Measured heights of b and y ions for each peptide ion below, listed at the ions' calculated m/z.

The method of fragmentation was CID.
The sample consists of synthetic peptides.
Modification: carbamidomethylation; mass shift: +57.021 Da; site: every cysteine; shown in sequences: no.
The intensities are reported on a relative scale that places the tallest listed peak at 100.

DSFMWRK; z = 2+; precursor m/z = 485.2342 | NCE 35
147.113 <3> y1
203.066 <3> b2
303.214 <5> y2
310.671 <4> y4(2+)
350.135 <6> b3
384.205 <31> y5(2+)
412.181 <3> b6(2+)
427.721 <100> y6(2+)
489.293 <8> y3
620.334 <25> y4
667.254 <1> b5
767.402 <8> y5
823.356 <10> b6

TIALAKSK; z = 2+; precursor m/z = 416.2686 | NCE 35
147.113 <2> y1
215.139 <23> b2
234.145 <2> y2
286.176 <10> b3
309.203 <6> y6(2+)
343.216 <1> b7(2+)
362.240 <5> y3
365.745 <5> y7(2+)
399.260 <10> b4
433.277 <13> y4
470.297 <2> b5
546.361 <15> y5
617.398 <100> y6
685.424 <3> b7

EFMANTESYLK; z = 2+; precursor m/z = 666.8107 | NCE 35
260.197 <8> y2
277.118 <13> b2
408.159 <10> b3
423.260 <13> y3
479.196 <5> b4
510.292 <38> y4
528.755 <41> y9(2+)
593.239 <5> b5
602.289 <5> y10(2+)
639.335 <38> y5
740.383 <72> y6
823.329 <3> b7
854.425 <100> y7
925.463 <82> y8
1056.503 <44> y9
1186.509 <5> b10

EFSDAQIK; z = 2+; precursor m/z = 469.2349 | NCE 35
147.113 <45> y1
260.197 <73> y2
277.118 <9> b2
331.179 <41> y6(2+)
388.255 <82> y3
459.293 <100> y4
574.320 <41> y5
661.352 <82> y6

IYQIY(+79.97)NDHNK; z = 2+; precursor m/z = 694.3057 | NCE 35
261.156 <9> y2
277.155 <19> b2
398.215 <16> y3
405.213 <57> b3
435.661 <1> y6(2+)
492.203 <3> y7(2+)
513.242 <9> y4
518.297 <10> b4
556.232 <39> y8(2+)
564.232 <1> b8(2+)
621.253 <4> b9(2+)
627.284 <28> y5
637.764 <58> y9(2+)
761.327 <11> b5
870.314 <92> y6
875.370 <6> b6
983.398 <100> y7
990.397 <13> b7
1111.457 <11> y8
1127.456 <20> b8
1241.499 <8> b9
1274.520 <2> y9

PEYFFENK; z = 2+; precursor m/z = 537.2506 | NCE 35
227.103 <43> b2
261.156 <22> y2
390.166 <25> b3
424.203 <5> y6(2+)
488.724 <2> y7(2+)
684.335 <43> y5
813.345 <18> b6
847.398 <100> y6
927.388 <6> b7
976.441 <17> y7

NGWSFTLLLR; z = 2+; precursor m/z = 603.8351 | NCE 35
175.119 <2> y1
288.203 <12> y2
358.151 <65> b3
401.287 <15> y3
425.263 <3> y7(2+)
445.183 <10> b4
514.371 <10> y4
518.303 <12> y8(2+)
546.814 <3> y9(2+)
592.251 <3> b5
615.419 <18> y5
693.299 <3> b6
762.487 <23> y6
806.383 <4> b7
849.519 <100> y7
919.467 <6> b8
1032.551 <6> b9
1035.599 <7> y8

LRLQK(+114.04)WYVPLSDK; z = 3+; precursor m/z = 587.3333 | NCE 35
262.140 <1> y2
270.192 <8> b2
280.158 <5> y5(2+)
329.692 <2> y6(2+)
349.172 <5> y3
377.240 <7> b5(2+)
383.277 <3> b3
411.224 <2> y7(2+)
462.256 <4> y4
470.280 <37> b6(2+)
504.263 <5> y8(2+)
511.335 <38> b4
551.811 <40> b7(2+)
559.309 <100> y5
601.346 <42> b8(2+)
625.332 <8> y9(2+)
649.872 <2> b9(2+)
658.377 <51> y6
689.362 <1> y10(2+)
706.414 <4> b10(2+)
745.904 <3> y11(2+)
749.930 <3> b11(2+)
753.473 <11> b5
807.444 <3> b12(2+)
821.440 <46> y7
823.954 <2> y12(2+)
939.552 <5> b6
1007.520 <10> y8
1102.616 <1> b7
1201.684 <2> b8

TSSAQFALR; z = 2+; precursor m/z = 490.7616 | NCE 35
175.119 <8> y1
189.087 <26> b2
276.119 <1> b3
288.203 <18> y2
317.687 <5> y5(2+)
347.156 <5> b4
359.240 <26> y3
396.722 <18> y7(2+)
440.238 <10> y8(2+)
475.215 <12> b5
506.309 <58> y4
622.283 <5> b6
634.367 <44> y5
693.320 <5> b7
705.404 <26> y6
792.436 <100> y7
806.404 <7> b8
879.468 <3> y8

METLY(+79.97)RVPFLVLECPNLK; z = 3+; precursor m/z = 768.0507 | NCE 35
260.197 <2> y2
261.090 <5> b2
316.165 <1> y5(2+)
362.138 <3> b3
374.240 <3> y3
380.687 <2> y6(2+)
437.229 <7> y7(2+)
471.293 <25> y4
475.222 <3> b4
486.763 <5> y8(2+)
487.214 <10> b7(2+)
535.741 <7> b8(2+)
543.305 <8> y9(2+)
609.275 <28> b9(2+)
616.839 <8> y10(2+)
631.323 <46> y5
665.817 <100> b10(2+)
714.900 <6> y12(2+)
715.351 <60> b11(2+)
718.252 <8> b5
760.366 <67> y6
771.893 <2> b12(2+)
792.950 <2> y13(2+)
836.414 <38> b13(2+)
873.450 <81> y7
874.353 <37> b6
914.465 <19> y14(2+)
916.430 <20> b14(2+)
964.956 <5> b15(2+)
971.007 <6> y15(2+)
972.518 <51> y8
973.421 <49> b7
1021.531 <70> y16(2+)
1070.474 <4> b8
1078.520 <22> b17(2+)
1085.602 <14> y9
1217.542 <5> b9
1232.671 <2> y10
1329.724 <5> y11
1330.626 <10> b10
1429.695 <5> b11

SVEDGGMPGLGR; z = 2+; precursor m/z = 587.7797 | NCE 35
187.108 <5> b2
232.140 <6> y2
316.150 <4> b3
345.224 <1> y3
402.246 <3> y4
431.177 <6> b4
488.199 <4> b5
494.729 <30> y10(2+)
499.299 <100> y5
544.264 <2> y11(2+)
545.220 <6> b6
630.339 <11> y6
676.261 <41> b7
687.361 <10> y7
744.382 <16> y8
773.313 <2> b8
859.409 <18> y9
943.419 <9> b10
988.452 <18> y10
1000.440 <2> b11